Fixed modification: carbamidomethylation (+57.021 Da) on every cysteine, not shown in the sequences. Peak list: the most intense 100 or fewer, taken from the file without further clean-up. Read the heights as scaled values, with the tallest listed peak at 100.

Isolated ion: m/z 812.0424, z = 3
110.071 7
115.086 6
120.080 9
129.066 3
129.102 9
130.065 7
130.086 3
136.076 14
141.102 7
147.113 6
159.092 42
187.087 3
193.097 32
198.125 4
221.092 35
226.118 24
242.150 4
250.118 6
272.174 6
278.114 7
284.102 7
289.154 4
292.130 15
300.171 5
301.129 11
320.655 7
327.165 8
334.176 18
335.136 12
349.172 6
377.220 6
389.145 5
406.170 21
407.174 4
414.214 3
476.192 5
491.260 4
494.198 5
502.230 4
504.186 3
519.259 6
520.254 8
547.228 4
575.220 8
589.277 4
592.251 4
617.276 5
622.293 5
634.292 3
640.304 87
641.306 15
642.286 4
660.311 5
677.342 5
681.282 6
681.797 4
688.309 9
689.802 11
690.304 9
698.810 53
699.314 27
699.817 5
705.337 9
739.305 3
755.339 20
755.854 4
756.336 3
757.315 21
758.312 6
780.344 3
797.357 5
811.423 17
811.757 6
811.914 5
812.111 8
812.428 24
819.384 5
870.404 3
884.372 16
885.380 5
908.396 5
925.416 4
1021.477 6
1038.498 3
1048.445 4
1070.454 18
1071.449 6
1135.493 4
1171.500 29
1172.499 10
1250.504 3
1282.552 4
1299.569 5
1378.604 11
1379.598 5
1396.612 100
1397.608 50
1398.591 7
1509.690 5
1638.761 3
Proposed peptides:
#1 GYIWNYGAIPQTWEDPGHSDK: very high, 99%
Mods: none | Chemical formula: C112H152N28O34 | Error: +1.1 ppm | Matched intensity: 80% | Backbone bonds with an ion: 15 of 20 | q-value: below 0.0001
What each peak is: y1 (147.11), y3 (349.17), y6 (640.30), y6++ (320.66), y7 (755.34), y8 (884.37), y9 (1070.45), y10 (1171.50), y11 (1299.57), y12 (1396.61), y12++ (698.81), y13 (1509.69), y15++ (819.38), b2 (221.09), b3 (334.18), b4 (520.25), b5 (634.29), b6 (797.36), b8 (925.42), b9 (1038.50), y1-H2O (129.10), y1-NH3 (130.09), y6-H2O (622.29), y11-NH3 (1282.55), y12-H2O (1378.60), y12-H2O++ (689.80), b5-NH3 (617.28), b6-NH3 (780.34), b8-NH3 (908.40), b9-NH3 (1021.48), b20-H2O++ (1135.49), a2 (193.10), int. GA (129.07), int. PQ-CO (198.13), int. PQ (226.12), int. GAI (242.15), int. NY-CO (250.12), int. IW-CO (272.17), int. NY (278.11), int. YGA (292.13), int. IW (300.17), int. WN (301.13), int. PQT (327.17), int. NYG (335.14), int. NYGA (406.17), int. IWN (414.21), int. PGHSD (494.20), int. PQTWE (642.29), int. PQTWED (757.32), immonium H (110.07), immonium Y (136.08), immonium W (159.09), int. NYGA iso1 (407.17), y6 iso1 (641.31), y12-H2O++ iso1 (690.30), y12++ iso1 (699.31), y12++ iso2 (699.82), y7 iso1 (756.34), int. PQTWED iso1 (758.31), y8 iso1 (885.38), y9 iso1 (1071.45), y10 iso1 (1172.50), y12-H2O iso1 (1379.60), y12 iso1 (1397.61)

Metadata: The study's record names Homo sapiens and Mus musculus. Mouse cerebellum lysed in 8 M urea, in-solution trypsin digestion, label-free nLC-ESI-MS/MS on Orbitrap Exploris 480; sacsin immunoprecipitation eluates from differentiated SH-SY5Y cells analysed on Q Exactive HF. Recorded for this sample: strain: C57BL/6; material: cerebellum; genotype: Sacs knockout; extract: whole tissue lysate (8 M urea); method: Orbitrap Exploris 480. Proteins were subjected to digestion with trypsin. Precursor fragmentation: HCD.